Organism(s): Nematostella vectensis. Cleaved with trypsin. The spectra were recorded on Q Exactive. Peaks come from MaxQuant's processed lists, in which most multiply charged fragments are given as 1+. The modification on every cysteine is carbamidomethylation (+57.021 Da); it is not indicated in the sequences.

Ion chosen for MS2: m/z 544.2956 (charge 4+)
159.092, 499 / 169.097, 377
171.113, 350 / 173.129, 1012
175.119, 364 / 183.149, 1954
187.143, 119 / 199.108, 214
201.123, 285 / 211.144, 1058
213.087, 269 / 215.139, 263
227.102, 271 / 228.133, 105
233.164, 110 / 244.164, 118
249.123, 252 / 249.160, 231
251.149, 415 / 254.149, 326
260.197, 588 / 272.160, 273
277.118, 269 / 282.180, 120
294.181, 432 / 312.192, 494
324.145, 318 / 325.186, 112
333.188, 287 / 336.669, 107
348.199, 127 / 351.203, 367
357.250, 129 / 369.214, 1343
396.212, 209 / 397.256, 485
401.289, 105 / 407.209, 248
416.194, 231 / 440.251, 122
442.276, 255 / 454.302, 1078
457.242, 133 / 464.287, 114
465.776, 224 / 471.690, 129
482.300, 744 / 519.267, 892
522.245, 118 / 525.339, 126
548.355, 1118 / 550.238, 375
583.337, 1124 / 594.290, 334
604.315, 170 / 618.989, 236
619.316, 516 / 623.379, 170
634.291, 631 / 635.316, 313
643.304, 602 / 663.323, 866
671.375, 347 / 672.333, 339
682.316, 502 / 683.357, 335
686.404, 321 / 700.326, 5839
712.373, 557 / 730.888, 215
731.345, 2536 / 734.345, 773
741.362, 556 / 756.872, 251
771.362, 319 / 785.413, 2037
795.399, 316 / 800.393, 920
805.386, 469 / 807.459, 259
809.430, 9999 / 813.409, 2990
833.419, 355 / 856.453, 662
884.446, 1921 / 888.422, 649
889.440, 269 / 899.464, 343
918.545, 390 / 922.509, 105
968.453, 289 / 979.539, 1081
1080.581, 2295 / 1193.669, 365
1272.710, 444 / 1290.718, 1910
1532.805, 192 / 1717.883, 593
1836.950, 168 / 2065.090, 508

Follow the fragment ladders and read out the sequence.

The precursor m/z of 544.2956 at charge 4+ translates to a neutral mass of 2173.153 Da.

The y series goes from the C-terminus, and its starting value is water plus a proton (19.018):
y2 260.197: +241.179 = a gap, perhaps K + L/I
y3 397.256: +137.059 = H
y4 583.337: +186.081 = W
y5 712.373: +129.036 = E
y6 809.430: +97.057 = P
y7 922.509: +113.079 = L/I
y8 979.539: +57.030 = G
y9 1080.581: +101.042 = T
y10 1193.669: +113.088 = L/I
y11 1290.718: +97.049 = P
The gap from the last y ion to the whole peptide (MH+) is 883.44, which corresponds to unidentified residues

b ladder, starting at 1.007 for a proton, read from the N-terminus:
b(n) 643.304: +642.297 = unidentified residues
b(n) 700.326: +57.022 = G
b(n) 813.409: +113.083 = L/I
b(n) 884.446: +71.037 = A

The steps fix [642.297 Da]GLAPLTGLPEWH[241.179 Da], where a mass stands for residues that they leave open. Any L could be I.

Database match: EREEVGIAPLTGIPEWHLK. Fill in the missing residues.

EREEV accounts for the 642.297 gap (calc. 642.297).
LK accounts for the 241.179 gap (calc. 241.179).
The peptide's calculated mass is 2173.153 Da.

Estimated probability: 99%
What each peak is: 260.20 = y2; 397.26 = y3; 583.34 = y4; 712.37 = y5; 809.43 = y6; 922.51 = y7; 979.54 = y8; 1080.58 = y9; 1193.67 = y10; 1290.72 = y11; 643.30 = b5; 700.33 = b6; 813.41 = b7; 407.21 = b7^2; 884.45 = b8; 396.21 = y6-H2O^2; 1272.71 = y11-H2O; 807.46 = y15-NH3^2; 682.32 = b6-H2O; 795.40 = b7-H2O; 672.33 = a6; 785.41 = a7; 856.45 = a8; 169.10 = AP internal; 171.11 = GI internal; 183.15 = PL-CO internal; 187.14 = LT-CO internal; 199.11 = PE-CO internal; 211.14 = PL internal; 215.14 = LT internal; 227.10 = PE internal; 251.15 = HL internal; 254.15 = LTG-H2O internal; 272.16 = LTG internal; 282.18 = IAP internal; 294.18 = PLT-H2O internal; 312.19 = PLT internal; 324.15 = WH internal; 369.21 = PLTG internal; 482.30 = PLTGI internal; 550.24 = PEWH internal; 663.32 = PEWHL internal; 159.09 = immonium W